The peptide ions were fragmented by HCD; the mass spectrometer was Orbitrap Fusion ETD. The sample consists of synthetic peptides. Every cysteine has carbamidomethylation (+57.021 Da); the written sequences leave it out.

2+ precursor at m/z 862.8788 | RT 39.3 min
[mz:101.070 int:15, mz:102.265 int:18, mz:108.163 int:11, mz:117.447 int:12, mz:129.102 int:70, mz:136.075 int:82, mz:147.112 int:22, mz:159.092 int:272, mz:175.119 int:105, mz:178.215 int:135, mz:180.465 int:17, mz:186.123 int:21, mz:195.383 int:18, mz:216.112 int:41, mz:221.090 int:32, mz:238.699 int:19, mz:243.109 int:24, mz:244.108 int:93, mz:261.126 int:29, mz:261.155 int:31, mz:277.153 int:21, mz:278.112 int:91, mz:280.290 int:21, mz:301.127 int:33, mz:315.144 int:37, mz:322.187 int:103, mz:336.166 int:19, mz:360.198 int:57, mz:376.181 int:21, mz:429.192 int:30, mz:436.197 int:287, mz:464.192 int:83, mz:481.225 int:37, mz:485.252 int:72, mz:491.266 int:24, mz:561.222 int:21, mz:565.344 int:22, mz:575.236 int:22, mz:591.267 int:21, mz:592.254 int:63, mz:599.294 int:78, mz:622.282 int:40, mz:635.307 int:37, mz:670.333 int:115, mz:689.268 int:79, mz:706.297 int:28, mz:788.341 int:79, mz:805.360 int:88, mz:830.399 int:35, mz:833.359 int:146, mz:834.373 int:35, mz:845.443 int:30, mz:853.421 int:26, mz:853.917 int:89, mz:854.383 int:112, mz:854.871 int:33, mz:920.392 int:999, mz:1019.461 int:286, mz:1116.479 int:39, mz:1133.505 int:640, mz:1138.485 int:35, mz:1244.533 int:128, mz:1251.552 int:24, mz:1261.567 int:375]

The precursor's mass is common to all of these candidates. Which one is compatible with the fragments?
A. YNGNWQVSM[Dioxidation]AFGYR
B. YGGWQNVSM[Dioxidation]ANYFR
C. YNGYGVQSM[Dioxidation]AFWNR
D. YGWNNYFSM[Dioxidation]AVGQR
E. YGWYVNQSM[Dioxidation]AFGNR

Option B: YGGWQNVSM[Dioxidation]ANYFR. b and y ion matches: 2 for A, 16 for B, 2 for C, 3 for D and 2 for E.

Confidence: 90%
Peak assignments: {"immonium Q": 101.070, "immonium Y": 136.075, "immonium W": 159.092, "y1": 175.119, "internal GW-CO": 216.112, "b2": 221.090, "internal QN": 243.109, "internal GW": 244.108, "b3": 278.112, "internal GGW": 301.127, "internal WQ": 315.144, "y2": 322.187, "internal WQN": 429.192, "a4": 436.197, "b4": 464.192, "y3": 485.252, "b5": 592.254, "y4": 599.294, "y10-H2O²⁺": 622.282, "y5": 670.333, "b6-NH3": 689.268, "b6": 706.297, "b7-NH3": 788.341, "b7": 805.360, "y6": 833.359, "y6 isotope": 834.373, "y7": 920.392, "y8": 1019.461, "y9-NH3": 1116.479, "y9": 1133.505, "y10-NH3": 1244.533, "y10": 1261.567}